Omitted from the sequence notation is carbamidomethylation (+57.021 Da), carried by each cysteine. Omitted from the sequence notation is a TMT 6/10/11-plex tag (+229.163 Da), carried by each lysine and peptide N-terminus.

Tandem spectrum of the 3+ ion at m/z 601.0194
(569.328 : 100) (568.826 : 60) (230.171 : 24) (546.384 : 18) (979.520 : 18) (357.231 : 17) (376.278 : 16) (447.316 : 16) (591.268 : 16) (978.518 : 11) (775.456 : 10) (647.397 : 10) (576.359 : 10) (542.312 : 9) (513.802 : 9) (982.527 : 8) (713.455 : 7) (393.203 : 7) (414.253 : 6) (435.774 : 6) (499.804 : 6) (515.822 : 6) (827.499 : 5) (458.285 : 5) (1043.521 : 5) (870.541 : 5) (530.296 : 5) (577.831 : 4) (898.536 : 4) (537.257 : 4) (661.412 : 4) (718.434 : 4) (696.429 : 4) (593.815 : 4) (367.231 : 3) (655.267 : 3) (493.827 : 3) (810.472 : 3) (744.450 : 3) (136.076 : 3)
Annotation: 376.278 [y1], 447.316 [y2], 576.359 [y3], 647.397 [y4], 718.434 [y5], 775.456 [y6], 713.455 [b4], 357.231 [b4²⁺], 827.499 [b5], 414.253 [b5²⁺], 898.536 [b6], 513.802 [b7²⁺], 542.312 [b8²⁺], 577.831 [b9²⁺], 696.429 [b4-NH3], 810.472 [b5-NH3], 568.826 [b9-H2O²⁺], 870.541 [a6], 230.171 [cleaved tag]
Likeliest peptide: RVIDNAQGAAEAK [0.99]
Modified residues: only the fixed ones
Formula: C71[13C]8H135N21[15N]2O24
Theoretical neutral mass: 1800.0259 Da
Precursor error: +5.8 ppm
Share of listed intensity explained: 48%
Protein match: Ribonuclease Y (rny, Q24W62)
Residues: 53-65
Precursor neutral mass: 1800.036 Da
Order taken from the database: R1-D4

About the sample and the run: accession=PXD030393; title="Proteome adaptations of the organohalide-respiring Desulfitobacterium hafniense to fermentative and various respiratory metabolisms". The sample analysed here came from Desulfitobacterium hafniense DCB-2. Recorded for this sample: strain: DCB-2; material: cells; extract: OFF-Gel peptide fraction; fraction: 07. Digested with trypsin. Mass spectrometer: Orbitrap Fusion Lumos. Fragmentation method: HCD.